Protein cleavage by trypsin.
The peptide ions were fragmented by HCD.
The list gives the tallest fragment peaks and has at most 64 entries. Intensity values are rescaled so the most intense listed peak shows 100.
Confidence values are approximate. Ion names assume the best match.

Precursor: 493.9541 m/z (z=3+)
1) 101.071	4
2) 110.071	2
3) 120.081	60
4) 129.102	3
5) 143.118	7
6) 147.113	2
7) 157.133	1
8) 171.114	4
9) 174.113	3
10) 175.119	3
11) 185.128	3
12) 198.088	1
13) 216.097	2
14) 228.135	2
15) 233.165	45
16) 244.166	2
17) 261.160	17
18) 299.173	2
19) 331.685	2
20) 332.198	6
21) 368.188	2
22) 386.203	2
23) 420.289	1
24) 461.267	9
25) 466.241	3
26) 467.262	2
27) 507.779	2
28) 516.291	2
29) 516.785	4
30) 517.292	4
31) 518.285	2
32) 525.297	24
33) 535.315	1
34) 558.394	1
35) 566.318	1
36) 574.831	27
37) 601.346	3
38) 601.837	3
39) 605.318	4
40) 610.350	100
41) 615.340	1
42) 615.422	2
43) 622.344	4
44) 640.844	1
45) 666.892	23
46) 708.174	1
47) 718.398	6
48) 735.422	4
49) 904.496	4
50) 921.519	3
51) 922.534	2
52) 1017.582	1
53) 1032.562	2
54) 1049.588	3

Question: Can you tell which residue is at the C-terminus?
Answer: Arginine (R).

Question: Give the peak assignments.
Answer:
610.350	y11^2
120.081	Imm-F
233.165	a2
574.831	y10^2
525.297	y9^2
666.892	y12^2
261.160	b2
461.267	y8^2
143.118	int AV-CO
718.398	y6-NH3
332.198	b3
904.496	y8-NH3
171.114	int AV
735.422	y6
101.071	Imm-Q
622.344	y5
516.785	y9-NH3^2
605.318	y5-NH3
601.837	y11-NH3^2
921.519	y8
175.119	y1
1049.588	y9
185.128	int LA
601.346	y11-H2O^2
228.135	int VQ
1032.562	y9-NH3
516.291	y9-H2O^2
386.203	int AVQS
518.285	y4-NH3
299.173	int AVQ
216.097	int QS
157.133	int LA-CO
535.315	y4
198.088	int QS-H2O
566.318	y10-NH3^2

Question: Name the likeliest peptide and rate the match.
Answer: FLAVQSVISGRFR
Est. probability: 0.99

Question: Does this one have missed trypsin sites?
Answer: 1, after R11.

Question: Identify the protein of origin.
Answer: Thyroglobulin (TG, P01266), residues 284 to 296.

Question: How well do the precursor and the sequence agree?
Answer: From the calculated m/z, 493.9525, an error of +3.2 ppm follows.